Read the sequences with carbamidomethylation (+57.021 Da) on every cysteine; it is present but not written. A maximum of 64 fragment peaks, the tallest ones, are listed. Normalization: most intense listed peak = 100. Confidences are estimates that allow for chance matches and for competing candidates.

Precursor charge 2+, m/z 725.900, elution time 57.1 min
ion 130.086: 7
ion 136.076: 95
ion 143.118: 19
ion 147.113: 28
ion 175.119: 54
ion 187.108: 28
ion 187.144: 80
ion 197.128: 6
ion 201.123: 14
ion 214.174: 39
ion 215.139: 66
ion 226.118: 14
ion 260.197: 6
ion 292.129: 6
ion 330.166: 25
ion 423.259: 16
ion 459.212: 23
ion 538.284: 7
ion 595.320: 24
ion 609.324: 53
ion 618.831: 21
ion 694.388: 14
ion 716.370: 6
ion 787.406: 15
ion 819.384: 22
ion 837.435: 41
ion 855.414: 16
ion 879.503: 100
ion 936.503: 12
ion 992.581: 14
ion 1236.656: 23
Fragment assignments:
175.12  y1
595.32  y5
694.39  y6
879.50  y8
992.58  y9
1236.66  y11
618.83  y11++
215.14  b2
330.17  b3
459.21  b4
197.13  b2-H2O
187.14  a2
201.12  internal VT
136.08  imm(Y)
Best candidate: TLDEIGKVYGVTR (very strong, 99%)
Matched intensity: 62% | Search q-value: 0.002 | Measured neutral mass: 1449.785 Da

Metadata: Cleavage enzyme: trypsin. MS instrument: Q Exactive.